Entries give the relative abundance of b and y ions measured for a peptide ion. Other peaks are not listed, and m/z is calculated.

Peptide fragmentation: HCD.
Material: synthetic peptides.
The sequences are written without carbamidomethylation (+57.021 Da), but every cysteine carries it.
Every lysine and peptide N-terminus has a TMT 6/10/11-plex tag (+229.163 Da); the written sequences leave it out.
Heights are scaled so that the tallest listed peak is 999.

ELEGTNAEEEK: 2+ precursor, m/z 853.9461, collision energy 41
359.213 (999) b1;
376.276 (470) y1;
472.297 (400) b2;
505.318 (300) y2;
601.339 (410) b3;
634.361 (240) y3;
658.361 (190) b4;
759.409 (140) b5;
763.404 (150) y4;
834.441 (150) y5;
873.452 (280) b6;
944.489 (160) b7;
948.484 (110) y6;
1049.531 (40) y7;
1073.531 (140) b8;
1106.553 (150) y8;
1202.574 (90) b9;
1235.595 (60) y9;
1331.616 (90) b10

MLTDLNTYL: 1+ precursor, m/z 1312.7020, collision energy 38
295.165 (10) y2;
361.211 (569) b1;
474.295 (270) b2;
575.342 (140) b3;
690.369 (999) b4;
803.453 (130) b5;
917.496 (160) b6;
1018.544 (40) b7

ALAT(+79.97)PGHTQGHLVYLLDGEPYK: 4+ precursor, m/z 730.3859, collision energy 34
301.207 (30) b1;
318.700 (430) y3++;
376.276 (430) y1;
414.291 (20) b2;
460.892 (160) b11+++;
485.328 (20) b3;
498.587 (230) b12+++;
531.610 (290) b13+++;
539.339 (280) y2;
559.313 (20) y12+++;
585.964 (190) b14+++;
622.305 (20) b10++;
623.659 (60) b15+++;
636.392 (999) y3;
690.835 (280) b11++;
700.376 (20) y16+++;
747.377 (150) b12++;
765.434 (30) y4;
796.911 (210) b13++;
820.417 (30) b6;
822.456 (120) y5;
878.443 (120) b14++;
934.985 (60) b15++;
937.483 (120) y6;
1050.567 (40) y7

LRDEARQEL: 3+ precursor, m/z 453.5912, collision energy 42
132.102 (584) y1;
250.181 (384) b2++;
307.695 (999) b3++;
343.254 (538) b1;
372.216 (922) b4++;
407.735 (507) b5++;
485.785 (830) b6++;
499.355 (61) b2;
508.760 (154) y8++;
614.382 (77) b3;
616.341 (461) y5;
745.384 (261) y6;
814.462 (230) b5;
860.411 (215) y7

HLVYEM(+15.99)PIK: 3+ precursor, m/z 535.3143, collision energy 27
240.660 (10) b2++;
290.194 (70) b3++;
293.710 (340) y3++;
367.229 (230) b1;
371.726 (120) b4++;
376.276 (300) y1;
431.749 (10) y5++;
436.247 (500) b5++;
480.313 (150) b2;
489.360 (120) y2;
509.765 (420) b6++;
513.281 (30) y6++;
579.382 (470) b3;
586.413 (999) y3;
733.448 (50) y4;
742.445 (130) b4;
862.491 (20) y5;
871.488 (160) b5;
1018.523 (80) b6

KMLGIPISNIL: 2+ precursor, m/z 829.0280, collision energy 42
132.102 (10) y1;
245.186 (60) y2;
501.333 (999) b5++;
549.859 (120) b6++;
587.428 (200) b1;
606.401 (190) b7++;
649.917 (120) b8++;
656.398 (20) y6;
706.939 (60) b9++;
718.469 (130) b2;
831.553 (160) b3;
888.574 (639) b4;
1001.658 (380) b5;
1211.795 (30) b7;
1412.870 (10) b9

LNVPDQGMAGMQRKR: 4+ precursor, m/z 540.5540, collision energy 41
175.119 (110) y1;
343.254 (260) b1;
359.217 (20) y7+++;
402.897 (20) y8+++;
421.904 (20) y9+++;
457.297 (999) b2;
464.590 (20) y10+++;
474.292 (10) y5++;
502.803 (70) y6++;
532.377 (10) y2;
535.283 (20) y12+++;
538.321 (140) y7++;
556.366 (410) b3;
603.842 (60) y8++;
632.352 (170) y9++;
696.382 (120) y10++;
753.895 (60) y11++;
768.445 (70) b5;
802.422 (40) y12++;
953.525 (10) b7

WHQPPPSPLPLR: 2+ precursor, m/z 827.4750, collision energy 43
175.119 (350) y1;
288.203 (30) y2;
385.256 (180) y3;
416.250 (889) b1;
438.769 (50) y8++;
530.282 (20) b7++;
553.308 (589) b2;
595.393 (150) y5;
681.367 (360) b3;
778.420 (30) b4;
779.477 (170) y7;
876.530 (270) y8;
973.583 (999) y9;
1101.641 (90) y10;
1238.700 (100) y11

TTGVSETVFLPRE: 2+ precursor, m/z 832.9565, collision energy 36
331.218 (999) b1;
401.214 (874) y3;
432.266 (375) b2;
489.287 (375) b3;
514.298 (281) y4;
588.355 (827) b4;
661.367 (203) y5;
675.387 (359) b5;
759.430 (515) b12++;
760.435 (453) y6;
804.430 (671) b6;
861.483 (609) y7;
905.478 (921) b7;
990.525 (297) y8;
1004.546 (734) b8;
1077.557 (531) y9;
1151.615 (749) b9;
1233.647 (468) y11;
1264.699 (297) b10;
1334.695 (562) y12